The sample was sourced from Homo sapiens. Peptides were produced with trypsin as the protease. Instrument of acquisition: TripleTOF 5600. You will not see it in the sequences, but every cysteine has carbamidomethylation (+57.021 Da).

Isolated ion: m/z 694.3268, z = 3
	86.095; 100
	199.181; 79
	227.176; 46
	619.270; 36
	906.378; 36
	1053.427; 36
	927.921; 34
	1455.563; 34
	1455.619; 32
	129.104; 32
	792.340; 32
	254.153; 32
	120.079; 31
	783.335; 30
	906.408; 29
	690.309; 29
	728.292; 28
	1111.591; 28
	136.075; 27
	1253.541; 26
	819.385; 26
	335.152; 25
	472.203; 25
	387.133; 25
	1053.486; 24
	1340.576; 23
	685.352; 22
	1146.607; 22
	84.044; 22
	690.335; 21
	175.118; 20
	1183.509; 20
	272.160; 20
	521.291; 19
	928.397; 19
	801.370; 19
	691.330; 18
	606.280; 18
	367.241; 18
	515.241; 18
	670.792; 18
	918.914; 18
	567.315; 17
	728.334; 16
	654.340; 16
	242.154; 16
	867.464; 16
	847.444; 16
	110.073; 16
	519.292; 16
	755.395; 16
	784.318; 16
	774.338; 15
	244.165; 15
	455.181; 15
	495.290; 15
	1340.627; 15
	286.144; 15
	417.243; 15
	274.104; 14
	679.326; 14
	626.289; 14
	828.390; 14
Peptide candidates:
* IIGTLQNSAEFSEAFHCR picked at isotope +1: 0.90
Share of listed intensity explained: 40%; Residues whose order the peaks leave open: G3-N7, A9-F11, S12-E13
Fragment ions: imm. E-H2O 84.044 | imm. L/I 86.095 | imm. H 110.073 | imm. F 120.079 | y1 175.118 | a2 199.181 | b2 227.176 | int IGT 272.160 | y2 335.152 | y3-NH3 455.181 | y3 472.203 | y4 619.270 | y11^2 670.792 | y5 690.309 | y13-NH3^2 783.335 | y7 906.378 | y16-NH3^2 918.914 | y10 1253.541 | y11 1340.576